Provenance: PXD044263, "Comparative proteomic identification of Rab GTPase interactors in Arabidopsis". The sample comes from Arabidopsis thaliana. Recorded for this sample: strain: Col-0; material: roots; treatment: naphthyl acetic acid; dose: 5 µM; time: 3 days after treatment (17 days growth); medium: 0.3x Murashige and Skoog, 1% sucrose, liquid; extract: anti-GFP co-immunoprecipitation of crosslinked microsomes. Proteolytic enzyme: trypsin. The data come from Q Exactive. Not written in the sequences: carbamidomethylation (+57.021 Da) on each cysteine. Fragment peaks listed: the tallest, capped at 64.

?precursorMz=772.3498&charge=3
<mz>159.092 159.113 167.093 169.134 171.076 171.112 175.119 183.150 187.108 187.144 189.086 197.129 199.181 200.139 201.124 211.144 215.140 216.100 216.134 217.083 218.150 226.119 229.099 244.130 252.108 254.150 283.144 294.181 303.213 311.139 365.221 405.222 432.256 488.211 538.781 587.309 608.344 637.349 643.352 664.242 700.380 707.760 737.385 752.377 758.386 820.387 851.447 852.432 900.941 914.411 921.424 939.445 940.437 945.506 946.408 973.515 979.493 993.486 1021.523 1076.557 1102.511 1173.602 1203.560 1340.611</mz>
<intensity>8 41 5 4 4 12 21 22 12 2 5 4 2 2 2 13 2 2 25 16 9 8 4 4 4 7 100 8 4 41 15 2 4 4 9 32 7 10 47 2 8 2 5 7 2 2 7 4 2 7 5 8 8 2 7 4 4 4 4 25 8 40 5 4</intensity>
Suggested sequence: FYLPGSYM[Oxidation]HTYSDGDSIFAK (80%) or FYLP[Oxidation]GSYMHTYSDGDSIFAK (10%)
Same sequence; the site is what is uncertain.
Peak assignments for the first candidate:
y2-18	200.139
y2-17	201.124
y2	218.150
a2	283.144
b2	311.139
y3	365.221
y7	737.385
y17-64^2	914.411
y9-18	921.424
y9	939.445
y17^2	946.408
y10	1102.511
y11	1203.560
y12	1340.611